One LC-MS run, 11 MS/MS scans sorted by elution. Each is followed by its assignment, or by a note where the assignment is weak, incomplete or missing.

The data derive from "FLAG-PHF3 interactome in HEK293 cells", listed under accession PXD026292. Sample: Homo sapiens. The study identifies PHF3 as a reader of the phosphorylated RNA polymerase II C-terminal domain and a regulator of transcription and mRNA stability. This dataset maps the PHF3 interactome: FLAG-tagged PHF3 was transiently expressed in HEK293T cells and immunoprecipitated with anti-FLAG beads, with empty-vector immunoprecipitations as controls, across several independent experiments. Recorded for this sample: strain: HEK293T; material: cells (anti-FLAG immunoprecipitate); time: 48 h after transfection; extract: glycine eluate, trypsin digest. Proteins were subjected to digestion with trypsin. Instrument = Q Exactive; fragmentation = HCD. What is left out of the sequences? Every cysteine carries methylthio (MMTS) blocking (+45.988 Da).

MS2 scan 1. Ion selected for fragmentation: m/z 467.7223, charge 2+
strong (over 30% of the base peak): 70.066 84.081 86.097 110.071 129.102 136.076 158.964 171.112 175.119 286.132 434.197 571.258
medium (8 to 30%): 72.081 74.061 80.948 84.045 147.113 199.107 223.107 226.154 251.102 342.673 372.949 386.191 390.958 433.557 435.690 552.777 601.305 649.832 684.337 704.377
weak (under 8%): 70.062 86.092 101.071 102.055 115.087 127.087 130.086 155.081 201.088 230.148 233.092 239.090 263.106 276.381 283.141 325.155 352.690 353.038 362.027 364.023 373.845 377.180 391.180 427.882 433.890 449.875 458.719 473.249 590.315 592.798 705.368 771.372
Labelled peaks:
175.12: y1
377.18: y3
434.20: y4
571.26: y5
286.13: y5++
684.34: y6
342.67: y6++
771.37: y7
386.19: y7++
251.10: b2
233.09: b2-H2O
223.11: a2
458.72: prec-H2O++
86.10: immonium L/I
110.07: immonium H
136.08: immonium Y
Rank 1: YSLHGSDR (99%)
Chemical formula: C39H59N13O14 | Explained intensity: 39% | From protein: Tyrosine-protein kinase JAK1 (JAK1, P23458) | Organism: Homo sapiens | Neutral mass: 933.430 Da

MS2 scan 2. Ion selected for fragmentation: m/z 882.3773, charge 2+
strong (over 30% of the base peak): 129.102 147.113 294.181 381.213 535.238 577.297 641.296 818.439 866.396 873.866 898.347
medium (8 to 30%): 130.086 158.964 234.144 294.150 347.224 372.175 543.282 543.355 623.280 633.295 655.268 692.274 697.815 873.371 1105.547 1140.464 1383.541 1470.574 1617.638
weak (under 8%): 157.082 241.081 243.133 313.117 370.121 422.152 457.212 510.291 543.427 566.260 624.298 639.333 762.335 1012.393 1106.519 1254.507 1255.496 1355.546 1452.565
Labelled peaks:
147.11: y1
294.18: y2
381.21: y3
624.30: y5
866.40: y8
633.30: y11++
697.82: y12++
762.34: y13++
241.08: b2
370.12: b3
655.27: b5
898.35: b7
1012.39: b9
1140.46: b10
1254.51: b11
1383.54: b12
692.27: b12++
1470.57: b13
1617.64: b14
129.10: y1-H2O
130.09: y1-NH3
1452.57: b13-H2O
1355.55: a12
873.37: prec-H2O++
873.87: prec-NH3++
457.21: RQDG internal
Rank 1: [Gln->pyro-Glu]-QEEERQDGGQNESFK (99%)
Chemical formula: C71H106N22O31 | Explained intensity: 55% | From protein: Probable ATP-dependent RNA helicase DDX46 (DDX46, Q7L014) | Organism: Homo sapiens | Neutral mass: 1762.740 Da

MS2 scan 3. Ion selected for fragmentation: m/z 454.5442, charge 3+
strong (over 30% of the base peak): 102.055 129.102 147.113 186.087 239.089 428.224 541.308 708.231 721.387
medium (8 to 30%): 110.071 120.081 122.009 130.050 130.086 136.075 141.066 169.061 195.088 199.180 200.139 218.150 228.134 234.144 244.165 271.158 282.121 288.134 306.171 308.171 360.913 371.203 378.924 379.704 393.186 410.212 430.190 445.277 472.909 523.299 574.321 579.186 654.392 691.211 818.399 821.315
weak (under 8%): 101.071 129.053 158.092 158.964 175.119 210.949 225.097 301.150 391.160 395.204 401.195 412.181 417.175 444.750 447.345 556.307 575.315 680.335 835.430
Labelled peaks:
147.11: y1
234.14: y2
371.20: y3
428.22: y4
541.31: y5
271.16: y5++
654.39: y6
301.15: b3
430.19: b4
579.19: b5
708.23: b6
821.32: b7
129.10: y1-H2O
130.09: y1-NH3
410.21: y4-H2O
523.30: y5-H2O
412.18: b4-H2O
691.21: b6-NH3
282.12: GHS internal
308.17: LGH internal
395.20: LGHS internal
102.06: immonium E
110.07: immonium H
Rank 1: KGDECELLGHSK (99%)
Chemical formula: C55H92N16O20S2 | Explained intensity: 43% | From protein: Elongation factor Tu, mitochondrial (TUFM, P49411) | Organism: Homo sapiens | Neutral mass: 1360.611 Da

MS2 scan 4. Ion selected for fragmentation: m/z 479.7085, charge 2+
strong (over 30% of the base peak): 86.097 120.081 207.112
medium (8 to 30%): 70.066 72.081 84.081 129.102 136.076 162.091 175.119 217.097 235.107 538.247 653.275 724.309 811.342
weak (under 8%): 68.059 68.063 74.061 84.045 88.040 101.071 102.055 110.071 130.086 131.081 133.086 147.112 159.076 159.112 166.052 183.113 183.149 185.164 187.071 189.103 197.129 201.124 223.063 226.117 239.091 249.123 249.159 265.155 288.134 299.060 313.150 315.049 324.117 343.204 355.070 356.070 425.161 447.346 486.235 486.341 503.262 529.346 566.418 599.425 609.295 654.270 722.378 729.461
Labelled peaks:
175.12: y1
324.12: y2
425.16: y3
538.25: y4
653.28: y5
724.31: y6
811.34: y7
235.11: b2
217.10: b2-H2O
288.13: b3-H2O
207.11: a2
131.08: SA-CO internal
159.08: SA internal
187.07: AD internal
74.06: immonium T
86.10: immonium L/I
88.04: immonium D
120.08: immonium F
Rank 1: FSADLTCR (99%)
Chemical formula: C39H63N11O13S2 | Explained intensity: 58% | From protein: Transcription elongation factor SPT6 (SUPT6H, Q7KZ85) | Organism: Homo sapiens | Neutral mass: 957.402 Da

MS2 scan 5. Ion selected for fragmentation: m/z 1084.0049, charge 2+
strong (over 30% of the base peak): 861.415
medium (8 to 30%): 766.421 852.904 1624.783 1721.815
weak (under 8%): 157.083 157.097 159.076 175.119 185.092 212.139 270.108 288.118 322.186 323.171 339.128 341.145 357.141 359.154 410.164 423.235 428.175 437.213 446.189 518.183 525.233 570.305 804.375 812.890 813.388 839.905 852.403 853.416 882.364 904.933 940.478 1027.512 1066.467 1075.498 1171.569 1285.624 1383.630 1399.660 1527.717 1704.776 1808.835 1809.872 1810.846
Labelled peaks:
175.12: y1
322.19: y2
423.24: y3
570.31: y4
766.42: y6
940.48: y8
1027.51: y9
1171.57: y11
1285.62: y12
1399.66: y13
1527.72: y14
1624.78: y15
812.89: y15++
1721.82: y16
861.42: y16++
1808.84: y17
904.93: y17++
159.08: b2
288.12: b3
359.15: b4
446.19: b5
804.38: y15-NH3++
1704.78: y16-NH3
852.40: y16-H2O++
852.90: y16-NH3++
270.11: b3-H2O
341.15: b4-H2O
428.18: b5-H2O
525.23: b6-H2O
1075.50: prec-NH3++
157.10: SP-CO internal
185.09: SP internal
323.17: PPQ internal
437.21: PPQN internal
813.39: y15++ isotope
Rank 1: GTEASPPQNNSGSSSPVFTFR (99%)
Chemical formula: C92H139N27O34 | Explained intensity: 90% | From protein: Calmodulin-regulated spectrin-associated protein 3 (CAMSAP3, Q9P1Y5) | Organism: Homo sapiens | Neutral mass: 2165.995 Da

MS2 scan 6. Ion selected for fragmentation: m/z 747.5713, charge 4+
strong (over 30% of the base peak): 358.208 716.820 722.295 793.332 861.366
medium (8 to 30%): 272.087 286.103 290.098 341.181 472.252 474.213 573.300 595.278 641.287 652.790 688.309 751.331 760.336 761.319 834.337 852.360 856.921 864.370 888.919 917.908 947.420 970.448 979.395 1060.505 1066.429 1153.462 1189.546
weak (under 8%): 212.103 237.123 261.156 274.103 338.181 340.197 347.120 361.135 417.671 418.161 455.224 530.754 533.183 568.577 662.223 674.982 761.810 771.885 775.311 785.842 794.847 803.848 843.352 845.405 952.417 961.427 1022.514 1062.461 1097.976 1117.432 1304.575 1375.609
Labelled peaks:
261.16: y2
358.21: y3
472.25: y4
573.30: y5
722.30: y6
793.33: y7
864.37: y8
979.40: y9
1066.43: y10
1153.46: y11
338.18: b3
834.34: b7
417.67: b7++
947.42: b8
474.21: b8++
1060.51: b9
530.75: b9++
1189.55: b10
595.28: b10++
1304.58: b11
652.79: b11++
1375.61: b12
688.31: b12++
716.82: b13++
760.34: b14++
803.85: b15++
861.37: b16++
917.91: b17++
961.43: b18++
641.29: b18+++
1062.46: b20++
1097.98: b21++
340.20: y3-H2O
341.18: y3-NH3
455.22: y4-NH3
751.33: b14-H2O++
794.85: b15-H2O++
852.36: b16-H2O++
952.42: b18-H2O++
212.10: NP internal
272.09: SSD-H2O internal
274.10: SDA internal
290.10: SSD internal
347.12: GSSD internal
361.14: SSDA internal
Rank 1: LSHEDDHILEDAGSSDISSDAACTNPNK (99%)
Chemical formula: C119H187N35O51S2 | Explained intensity: 84% | From protein: PHD finger protein 3 (PHF3, Q92576) | Organism: Homo sapiens | Neutral mass: 2986.256 Da

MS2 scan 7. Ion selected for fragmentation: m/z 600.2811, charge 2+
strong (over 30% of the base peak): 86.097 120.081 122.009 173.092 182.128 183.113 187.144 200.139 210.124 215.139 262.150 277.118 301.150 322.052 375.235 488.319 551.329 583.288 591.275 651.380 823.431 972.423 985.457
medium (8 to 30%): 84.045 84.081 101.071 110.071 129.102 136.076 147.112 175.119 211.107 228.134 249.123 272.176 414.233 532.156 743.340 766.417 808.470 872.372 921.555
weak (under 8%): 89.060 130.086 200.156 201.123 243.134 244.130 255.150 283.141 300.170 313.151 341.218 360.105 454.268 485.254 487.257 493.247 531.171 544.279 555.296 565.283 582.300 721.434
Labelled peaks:
175.12: y1
262.15: y2
375.24: y3
488.32: y4
651.38: y5
766.42: y6
823.43: y7
972.42: y8
228.13: b2
210.12: b2-H2O
211.11: b2-NH3
360.11: b3-NH3
531.17: b5-H2O
532.16: b5-NH3
101.07: a1
200.14: a2
591.28: prec-H2O++
183.11: LS-H2O internal
201.12: LS internal
322.05: CGD internal
84.05: immonium Q-NH3
86.10: immonium L/I
136.08: immonium Y
Rank 1: QVCGDYLLSR (99%)
Chemical formula: C50H82N14O16S2 | Explained intensity: 47% | From protein: Influenza virus NS1A-binding protein (IVNS1ABP, Q9Y6Y0) | Organism: Homo sapiens | Neutral mass: 1198.548 Da
Further peaks fit a co-eluting peptide: TLLEEEYFR (2+), giving b2 215.14, y3 485.25, y5 743.34, y6 872.37, y7 985.46

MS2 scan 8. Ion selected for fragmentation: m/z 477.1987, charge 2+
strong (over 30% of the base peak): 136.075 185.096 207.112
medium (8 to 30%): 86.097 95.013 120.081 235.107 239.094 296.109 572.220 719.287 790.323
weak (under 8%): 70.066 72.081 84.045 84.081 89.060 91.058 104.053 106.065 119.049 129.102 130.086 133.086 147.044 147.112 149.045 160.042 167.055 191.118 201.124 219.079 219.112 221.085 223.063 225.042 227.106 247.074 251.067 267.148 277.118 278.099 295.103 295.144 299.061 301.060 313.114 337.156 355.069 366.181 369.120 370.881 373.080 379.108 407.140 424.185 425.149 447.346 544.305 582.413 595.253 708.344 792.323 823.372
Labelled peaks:
147.11: y1
296.11: y2
425.15: y3
572.22: y4
719.29: y5
790.32: y6
235.11: b2
129.10: y1-H2O
130.09: y1-NH3
407.14: y3-H2O
278.10: y4-NH3++
207.11: a2
191.12: AF-CO internal
219.11: AF internal
267.15: FF-CO internal
277.12: FE internal
295.14: FF internal
366.18: AFF internal
424.19: FFE internal
84.05: immonium E-H2O
84.08: immonium K-NH3
120.08: immonium F
136.08: immonium Y
Rank 1: YAFFECK (99%)
Chemical formula: C45H60N8O11S2 | Explained intensity: 64% | From protein: Cytochrome c oxidase assembly factor 5 (COA5, Q86WW8) | Organism: Homo sapiens | Neutral mass: 952.383 Da

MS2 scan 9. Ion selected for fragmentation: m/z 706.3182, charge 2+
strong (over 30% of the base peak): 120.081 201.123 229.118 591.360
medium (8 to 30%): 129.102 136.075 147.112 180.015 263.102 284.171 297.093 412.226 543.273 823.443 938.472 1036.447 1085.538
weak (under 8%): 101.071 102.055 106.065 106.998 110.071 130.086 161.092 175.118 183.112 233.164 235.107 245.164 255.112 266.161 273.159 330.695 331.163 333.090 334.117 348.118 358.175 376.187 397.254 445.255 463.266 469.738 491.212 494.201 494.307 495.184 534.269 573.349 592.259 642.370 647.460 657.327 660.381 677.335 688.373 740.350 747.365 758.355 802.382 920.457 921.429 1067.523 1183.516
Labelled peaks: none
Rank 1: not identified
Neutral mass: 1410.622 Da

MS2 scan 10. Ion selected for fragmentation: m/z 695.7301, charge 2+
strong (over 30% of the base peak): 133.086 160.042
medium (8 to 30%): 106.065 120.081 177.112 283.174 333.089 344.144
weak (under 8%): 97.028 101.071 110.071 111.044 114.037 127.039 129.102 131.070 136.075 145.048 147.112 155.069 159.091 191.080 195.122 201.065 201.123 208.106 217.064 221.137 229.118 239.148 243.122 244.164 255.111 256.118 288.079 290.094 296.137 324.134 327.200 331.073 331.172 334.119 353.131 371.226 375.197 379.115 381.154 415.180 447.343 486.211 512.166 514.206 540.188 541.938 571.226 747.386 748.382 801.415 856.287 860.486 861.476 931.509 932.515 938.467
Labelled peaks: none
Rank 1: unknown
Neutral mass: 1389.446 Da

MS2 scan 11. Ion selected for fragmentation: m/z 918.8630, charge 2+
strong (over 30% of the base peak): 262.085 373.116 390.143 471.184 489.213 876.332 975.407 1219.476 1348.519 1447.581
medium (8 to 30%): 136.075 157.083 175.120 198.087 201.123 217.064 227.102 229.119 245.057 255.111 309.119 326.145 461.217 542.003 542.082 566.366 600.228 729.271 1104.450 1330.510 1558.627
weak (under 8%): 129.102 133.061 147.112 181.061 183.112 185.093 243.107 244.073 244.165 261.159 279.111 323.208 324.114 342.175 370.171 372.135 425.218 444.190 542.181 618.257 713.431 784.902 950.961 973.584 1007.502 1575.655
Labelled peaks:
175.12: y1
324.11: y2
471.18: y3
600.23: y4
729.27: y5
876.33: y6
975.41: y7
1104.45: y8
1219.48: y9
1348.52: y10
1447.58: y11
1575.66: y12
262.09: b2
390.14: b3
489.21: b4
618.26: b5
1330.51: y10-H2O
1558.63: y12-NH3
198.09: b2-CH4SO
244.07: b2-H2O
245.06: b2-NH3
326.15: b3-CH4SO
372.14: b3-H2O
373.12: b3-NH3
461.22: a4
201.12: VE-CO internal
229.12: VE internal
243.11: NQ internal
342.18: NQV internal
Rank 1: M[Oxidation]NQVEDEVFEEFCR (99%)
Chemical formula: C76H113N19O28S3 | Explained intensity: 75% | From protein: Structural maintenance of chromosomes protein 1A (SMC1A, Q14683) | Organism: Homo sapiens | Neutral mass: 1835.711 Da